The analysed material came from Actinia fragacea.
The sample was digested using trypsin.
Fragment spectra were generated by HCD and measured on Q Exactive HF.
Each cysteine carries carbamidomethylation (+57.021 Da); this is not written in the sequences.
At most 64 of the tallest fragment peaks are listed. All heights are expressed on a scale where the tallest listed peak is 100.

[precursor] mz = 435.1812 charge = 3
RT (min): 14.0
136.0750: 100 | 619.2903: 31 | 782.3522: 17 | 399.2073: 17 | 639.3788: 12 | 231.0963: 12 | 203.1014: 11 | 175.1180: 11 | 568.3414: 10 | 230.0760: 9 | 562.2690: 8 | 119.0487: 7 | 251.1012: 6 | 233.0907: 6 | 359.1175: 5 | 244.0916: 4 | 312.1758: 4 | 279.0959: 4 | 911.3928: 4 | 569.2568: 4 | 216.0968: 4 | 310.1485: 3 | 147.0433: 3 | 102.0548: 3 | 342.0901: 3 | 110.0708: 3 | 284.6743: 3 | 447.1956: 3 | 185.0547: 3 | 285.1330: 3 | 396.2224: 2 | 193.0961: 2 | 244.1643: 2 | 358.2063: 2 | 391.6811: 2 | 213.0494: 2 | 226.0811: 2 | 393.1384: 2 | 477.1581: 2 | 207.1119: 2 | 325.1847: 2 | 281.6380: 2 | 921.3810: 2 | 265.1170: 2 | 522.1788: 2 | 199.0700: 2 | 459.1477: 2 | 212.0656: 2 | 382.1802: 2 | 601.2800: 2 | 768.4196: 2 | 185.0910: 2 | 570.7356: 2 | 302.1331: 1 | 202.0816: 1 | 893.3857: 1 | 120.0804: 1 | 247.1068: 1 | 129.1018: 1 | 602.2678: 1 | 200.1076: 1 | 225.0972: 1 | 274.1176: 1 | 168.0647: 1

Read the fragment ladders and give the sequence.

At charge 3+, a precursor m/z of 435.1812 gives a neutral mass of 1302.522 Da.

Beginning at water plus a proton (19.018), read the y ions from the C-terminus:
y1 175.1180: +156.1002 = R
y2 312.1758: +137.0578 = H
y3 399.2073: +87.0315 = S
y4 562.2690: +163.0617 = Y
y5 619.2903: +57.0213 = G
y6 782.3522: +163.0619 = Y
y7 911.3928: +129.0406 = E
Subtracting the last y ion from MH+: 392.14 = a stretch that the mass alone does not identify

b series, reading in from the N-terminus, initial value a proton (1.007):
b2 279.0959: +278.0886 = a gap that could be D + Y, or M + M(+15.99)
b3 393.1384: +114.0425 = N
b4 522.1788: +129.0404 = E

Together the steps give {278.0886}NEYGYSHR, with each open stretch written as its mass.

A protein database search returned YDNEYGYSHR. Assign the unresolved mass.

The gap of 278.0886 is YD, calculated 278.090.
Whole peptide: calculated 1302.527 Da, measured 1302.522.

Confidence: 0.99
Peaks accounted for:
175.1180 y1
312.1758 y2
399.2073 y3
200.1076 y3++
562.2690 y4
281.6380 y4++
619.2903 y5
310.1485 y5++
782.3522 y6
391.6811 y6++
911.3928 y7
570.7356 y9++
279.0959 b2
393.1384 b3
522.1788 b4
382.1802 y3-NH3
601.2800 y5-H2O
602.2678 y5-NH3
893.3857 y7-H2O
447.1956 y7-H2O++
251.1012 a2
202.0816 int DN-CO
216.0968 int NE-CO
225.0972 int SH
226.0811 int NE-H2O
230.0760 int DN
244.0916 int NE
359.1175 int DNE
102.0548 immonium E
110.0708 immonium H
136.0750 immonium Y